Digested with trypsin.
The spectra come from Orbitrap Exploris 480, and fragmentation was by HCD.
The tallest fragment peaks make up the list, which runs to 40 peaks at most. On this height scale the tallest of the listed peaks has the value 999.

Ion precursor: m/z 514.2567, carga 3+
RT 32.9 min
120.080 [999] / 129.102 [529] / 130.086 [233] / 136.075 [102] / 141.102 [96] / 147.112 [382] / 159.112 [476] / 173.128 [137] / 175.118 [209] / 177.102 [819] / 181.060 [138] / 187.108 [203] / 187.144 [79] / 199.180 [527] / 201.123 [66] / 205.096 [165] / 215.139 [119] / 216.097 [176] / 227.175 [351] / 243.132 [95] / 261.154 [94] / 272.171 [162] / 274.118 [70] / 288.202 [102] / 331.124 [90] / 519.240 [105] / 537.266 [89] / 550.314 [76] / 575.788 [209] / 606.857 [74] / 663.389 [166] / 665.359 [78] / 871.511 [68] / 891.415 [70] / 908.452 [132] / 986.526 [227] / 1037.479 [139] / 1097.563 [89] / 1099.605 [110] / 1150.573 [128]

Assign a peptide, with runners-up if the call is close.
GFSVLENEKEFNK - 99%

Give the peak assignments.
120.080 (imm F), 177.102 (a2), 129.102 (y1-H2O), 159.112 (int(SV-CO)), 147.112 (y1), 130.086 (y1-NH3), 575.788 (y9 2+), 187.108 (int(SV)), 205.096 (b2), 1037.479 (y8), 908.452 (y7), 1150.573 (y9), 215.139 (int(LE-CO)), 519.240 (y8 2+), 243.132 (int(LE)), 261.154 (y2), 537.266 (y4), 665.359 (y5), 274.118 (b3-H2O), 891.415 (y7-NH3)

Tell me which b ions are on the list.
b2.

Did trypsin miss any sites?
Number missed: 1, directly after K9.

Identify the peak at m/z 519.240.
The peak at m/z 519.240 belongs to y8 2+, i.e. the last 8 residues (ENEKEFNK), charge 2+.

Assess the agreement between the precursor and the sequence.
Calc. m/z 514.2596, error -5.6 ppm.